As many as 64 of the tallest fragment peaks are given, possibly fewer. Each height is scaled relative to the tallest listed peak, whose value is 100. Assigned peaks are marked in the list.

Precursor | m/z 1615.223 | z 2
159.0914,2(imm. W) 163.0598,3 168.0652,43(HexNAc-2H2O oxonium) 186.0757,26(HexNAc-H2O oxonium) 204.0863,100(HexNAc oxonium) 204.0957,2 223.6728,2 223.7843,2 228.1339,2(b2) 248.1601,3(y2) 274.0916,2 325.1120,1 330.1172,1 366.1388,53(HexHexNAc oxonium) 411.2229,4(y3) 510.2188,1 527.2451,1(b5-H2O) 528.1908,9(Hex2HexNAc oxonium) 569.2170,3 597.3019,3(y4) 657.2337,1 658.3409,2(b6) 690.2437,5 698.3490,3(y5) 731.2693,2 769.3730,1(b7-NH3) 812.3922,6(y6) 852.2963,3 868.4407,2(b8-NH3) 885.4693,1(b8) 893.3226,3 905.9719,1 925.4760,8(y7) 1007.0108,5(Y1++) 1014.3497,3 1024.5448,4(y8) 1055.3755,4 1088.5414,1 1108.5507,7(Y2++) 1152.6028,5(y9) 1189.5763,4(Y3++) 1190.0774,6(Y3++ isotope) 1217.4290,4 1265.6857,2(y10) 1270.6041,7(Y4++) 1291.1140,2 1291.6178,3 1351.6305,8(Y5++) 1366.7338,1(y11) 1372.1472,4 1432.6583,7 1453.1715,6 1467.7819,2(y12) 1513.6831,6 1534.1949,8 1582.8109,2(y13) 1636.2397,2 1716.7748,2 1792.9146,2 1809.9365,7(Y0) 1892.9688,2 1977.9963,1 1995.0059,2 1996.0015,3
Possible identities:
1. LN(+1419.50)DTTLQVLNTWYTK - good
PTMs: an N-glycan of composition HexNAc3Hex5 on N2; Molecular formula: C136H217N23O66; Backbone bonds with an ion: 12 of 14; Order not fixed by the main ion series: L1-N2, T14-K15

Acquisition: The digestion used trypsin. Ions fragmented via HCD.